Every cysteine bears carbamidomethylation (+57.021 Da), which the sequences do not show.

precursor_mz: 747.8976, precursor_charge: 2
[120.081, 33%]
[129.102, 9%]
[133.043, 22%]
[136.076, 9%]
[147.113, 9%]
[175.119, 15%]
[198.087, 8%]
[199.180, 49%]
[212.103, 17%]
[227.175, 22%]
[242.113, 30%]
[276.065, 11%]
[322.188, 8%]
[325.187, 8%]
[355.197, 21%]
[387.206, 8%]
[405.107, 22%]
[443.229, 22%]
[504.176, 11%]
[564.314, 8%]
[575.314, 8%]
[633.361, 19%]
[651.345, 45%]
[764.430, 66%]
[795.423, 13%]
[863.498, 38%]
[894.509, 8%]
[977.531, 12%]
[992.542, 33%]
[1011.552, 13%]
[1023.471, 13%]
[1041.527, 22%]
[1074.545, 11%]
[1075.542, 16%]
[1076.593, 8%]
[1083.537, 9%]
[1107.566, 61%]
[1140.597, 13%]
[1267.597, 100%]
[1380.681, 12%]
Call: (+26)-TNLVM(ox)VFGEITTK (prob. 0.80)
Marked peaks:
ion	m/z
imm F	120.081
b2	242.113
y9	1041.527
b3	355.197
y10	1140.597
y7	795.423
y9-CH4SO	977.531
y1-H2O	129.102
y1	147.113
y10-CH4SO	1076.593

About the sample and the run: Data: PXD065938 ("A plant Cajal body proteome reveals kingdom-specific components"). Sample origin: Nicotiana benthamiana. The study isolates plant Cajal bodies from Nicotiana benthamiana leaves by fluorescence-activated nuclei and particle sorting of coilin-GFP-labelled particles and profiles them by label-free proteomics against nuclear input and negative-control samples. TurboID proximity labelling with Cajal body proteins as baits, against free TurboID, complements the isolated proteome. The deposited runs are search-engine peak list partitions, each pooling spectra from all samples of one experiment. Conditions of this sample: material: leaf nuclear fractions and isolated Cajal bodies; extract: fluorescence-activated sorted nuclei and particles, crosslink reversed; method: label-free, Orbitrap Exploris 480, top20 HCD; pooled peak list. The protease used was trypsin. The peak lists were processed by MaxQuant, which moves fragments of known charge to their 1+ m/z.